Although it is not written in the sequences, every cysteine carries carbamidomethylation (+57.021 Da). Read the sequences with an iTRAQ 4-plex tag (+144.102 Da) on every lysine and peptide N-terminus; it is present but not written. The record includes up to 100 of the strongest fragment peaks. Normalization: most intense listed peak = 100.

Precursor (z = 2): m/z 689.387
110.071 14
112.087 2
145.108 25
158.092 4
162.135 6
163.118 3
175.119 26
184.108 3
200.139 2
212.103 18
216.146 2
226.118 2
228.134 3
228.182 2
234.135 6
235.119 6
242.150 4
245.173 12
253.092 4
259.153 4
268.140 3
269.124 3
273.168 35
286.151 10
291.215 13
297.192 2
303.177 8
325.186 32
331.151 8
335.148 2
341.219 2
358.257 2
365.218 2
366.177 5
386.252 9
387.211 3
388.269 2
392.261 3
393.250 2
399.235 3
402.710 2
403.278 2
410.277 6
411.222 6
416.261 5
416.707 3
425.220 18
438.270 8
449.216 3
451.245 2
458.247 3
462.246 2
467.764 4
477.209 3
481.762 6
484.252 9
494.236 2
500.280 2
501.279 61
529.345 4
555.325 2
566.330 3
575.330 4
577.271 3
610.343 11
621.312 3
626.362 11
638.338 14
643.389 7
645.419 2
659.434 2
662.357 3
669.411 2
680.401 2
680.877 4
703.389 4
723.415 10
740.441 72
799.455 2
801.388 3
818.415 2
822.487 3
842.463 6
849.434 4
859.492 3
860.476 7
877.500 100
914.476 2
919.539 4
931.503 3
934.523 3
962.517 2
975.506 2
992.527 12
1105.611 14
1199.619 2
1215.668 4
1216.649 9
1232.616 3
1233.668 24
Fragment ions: 110.07 = immonium H | 112.09 = immonium R-NH3 | 145.11 = tag ion | 158.09 = y1-NH3 | 175.12 = y1 | 184.11 = int PN-CO | 200.14 = int NL-CO | 212.10 = int PN | 228.13 = int NL | 235.12 = int HP | 242.15 = int IQ | 245.17 = a1 | 253.09 = int DH | 273.17 = b1 | 286.15 = y2-NH3 | 303.18 = y2 | 325.19 = int PNL | 341.22 = int NLI | 358.26 = a2 | 366.18 = int LDH | 386.25 = b2 | 399.24 = y3-NH3 | 416.26 = y3 | 416.71 = b6-NH3 2+ | 425.22 = b6 2+ | 438.27 = int PNLI | 462.25 = int HPNL | 481.76 = b7 2+ | 484.25 = b3-NH3 | 501.28 = b3 | 529.35 = y4 | 566.33 = int PNLIQ | 610.34 = a4 | 621.31 = b4-NH3 | 626.36 = y5-NH3 | 638.34 = b4 | 643.39 = y5 | 680.88 = precursor-NH3 2+ | 723.42 = y6-NH3 | 740.44 = y6 | 849.43 = b6 | 860.48 = y7-NH3 | 877.50 = y7 | 934.52 = a7 | 962.52 = b7 | 975.51 = y8-NH3 | 992.53 = y8 | 1105.61 = y9
ID: QLDHPNLIQR
Assignment confidence: secure, 99%
Modifications: only the fixed ones | Molecular formula: C57[13C]3H100N19[15N]O17 | Matched intensity: 76% | Source protein: Ciliary microtubule inner protein 2A (Cimip2a, Q9D4K5) | Cleavage: one end was not made by the enzyme | Stretches of unproven order: none

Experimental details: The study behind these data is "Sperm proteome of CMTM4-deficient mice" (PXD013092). Species of origin: Mus musculus. The sample was digested using trypsin. MS instrument: Q Exactive.